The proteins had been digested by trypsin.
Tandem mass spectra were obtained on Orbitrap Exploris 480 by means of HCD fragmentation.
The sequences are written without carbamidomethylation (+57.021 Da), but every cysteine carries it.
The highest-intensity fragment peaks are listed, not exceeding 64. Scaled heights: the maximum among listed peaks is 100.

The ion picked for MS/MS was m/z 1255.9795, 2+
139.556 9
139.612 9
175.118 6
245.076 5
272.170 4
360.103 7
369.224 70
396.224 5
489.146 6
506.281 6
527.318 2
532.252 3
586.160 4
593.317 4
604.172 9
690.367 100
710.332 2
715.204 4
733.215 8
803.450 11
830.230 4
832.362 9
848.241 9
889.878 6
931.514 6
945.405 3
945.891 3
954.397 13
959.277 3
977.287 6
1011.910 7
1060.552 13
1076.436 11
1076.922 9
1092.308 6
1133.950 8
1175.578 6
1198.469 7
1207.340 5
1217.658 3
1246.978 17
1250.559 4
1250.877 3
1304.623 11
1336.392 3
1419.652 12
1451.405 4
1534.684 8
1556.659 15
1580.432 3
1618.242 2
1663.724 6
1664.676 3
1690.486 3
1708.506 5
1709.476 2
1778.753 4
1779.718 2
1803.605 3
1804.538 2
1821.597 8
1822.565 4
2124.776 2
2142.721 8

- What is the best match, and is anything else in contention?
  DEDEDEDEDDEDEQIPSHPPR 0.99

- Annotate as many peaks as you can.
  175.12 is y1; 245.08 is b2; 272.17 is y2; 360.10 is b3; 369.22 is y3; 489.15 is b4; 506.28 is y4; 586.16 is b5-H2O; 593.32 is y5; 604.17 is b5; 690.37 is y6; 710.33 is y12²⁺; 715.20 is b6-H2O; 733.22 is b6; 803.45 is y7; 830.23 is b7-H2O; 832.36 is y14²⁺; 848.24 is b7; 889.88 is y15²⁺; 931.51 is y8; 945.41 is y16-H2O²⁺; 945.89 is y16-NH3²⁺; 954.40 is y16²⁺; 959.28 is b8-H2O; 977.29 is b8; 1011.91 is y17²⁺; 1060.55 is y9; 1076.44 is y18²⁺; 1092.31 is b9; 1133.95 is y19²⁺; 1175.58 is y10; 1198.47 is y20²⁺; 1207.34 is b10; 1246.98 is precursor-H2O²⁺; 1304.62 is y11; 1336.39 is b11; 1419.65 is y12; 1451.41 is b12; 1534.68 is y13; 1580.43 is b13; 1663.72 is y14; 1690.49 is b14-H2O; 1708.51 is b14; 1778.75 is y15; 1803.61 is b15-H2O; 1821.60 is b15; 2142.72 is b18

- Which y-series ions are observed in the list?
  y1, y2, y3, y4, y5, y6, y7, y8, y9, y10, y11, y12, y13, y14, y15, y16, y17, y18, y19 and y20.

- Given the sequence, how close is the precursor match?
  Theory gives m/z 1255.9811; the error is then -1.3 ppm.